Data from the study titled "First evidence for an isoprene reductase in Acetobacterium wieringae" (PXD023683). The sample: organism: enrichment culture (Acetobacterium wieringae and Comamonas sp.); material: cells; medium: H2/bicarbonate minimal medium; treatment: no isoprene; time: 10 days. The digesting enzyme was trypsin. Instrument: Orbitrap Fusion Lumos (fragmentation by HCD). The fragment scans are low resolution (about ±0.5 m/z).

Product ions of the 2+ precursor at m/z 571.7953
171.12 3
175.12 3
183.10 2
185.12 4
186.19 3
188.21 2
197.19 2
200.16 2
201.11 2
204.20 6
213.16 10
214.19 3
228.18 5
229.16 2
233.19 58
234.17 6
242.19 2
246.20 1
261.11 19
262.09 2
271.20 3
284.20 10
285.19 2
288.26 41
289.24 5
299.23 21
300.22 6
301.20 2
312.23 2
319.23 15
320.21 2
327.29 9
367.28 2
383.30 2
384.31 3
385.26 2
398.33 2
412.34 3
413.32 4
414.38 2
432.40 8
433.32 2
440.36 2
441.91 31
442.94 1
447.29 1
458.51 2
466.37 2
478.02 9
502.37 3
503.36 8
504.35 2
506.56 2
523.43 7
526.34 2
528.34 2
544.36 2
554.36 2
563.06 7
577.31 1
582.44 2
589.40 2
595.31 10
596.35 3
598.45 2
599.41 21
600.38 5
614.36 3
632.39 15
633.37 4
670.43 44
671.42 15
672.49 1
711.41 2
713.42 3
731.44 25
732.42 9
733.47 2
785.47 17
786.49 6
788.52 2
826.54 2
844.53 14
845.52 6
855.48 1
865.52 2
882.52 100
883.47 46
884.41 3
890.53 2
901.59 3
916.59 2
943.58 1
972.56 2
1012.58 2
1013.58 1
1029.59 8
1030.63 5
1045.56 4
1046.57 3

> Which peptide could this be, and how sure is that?
PYPDAPVDIR
Match confidence: 99%
Alternatives: nothing close

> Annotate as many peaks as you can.
175.12 = y1; 233.19 = a2; 261.11 = b2; 271.20 = y2-NH3; 288.26 = y2; 441.91 = y8 2+; 502.37 = y4; 523.43 = y9 2+; 599.41 = y5; 600.38 = y5 isotope; 670.43 = y6; 671.42 = y6 isotope; 785.47 = y7; 786.49 = y7 isotope; 882.52 = y8; 883.47 = y8 isotope; 1045.56 = y9; 1046.57 = y9 isotope

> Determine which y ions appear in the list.
y1, y2, y4, y5, y6, y7, y8 and y9.

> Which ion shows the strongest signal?
Peak m/z 882.52 -> y8: the last 8 residues (PDAPVDIR), charge 1+.

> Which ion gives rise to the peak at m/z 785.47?
m/z 785.47 is y7: the last 7 residues (DAPVDIR), charge 1+.

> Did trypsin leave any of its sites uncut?
No missed sites.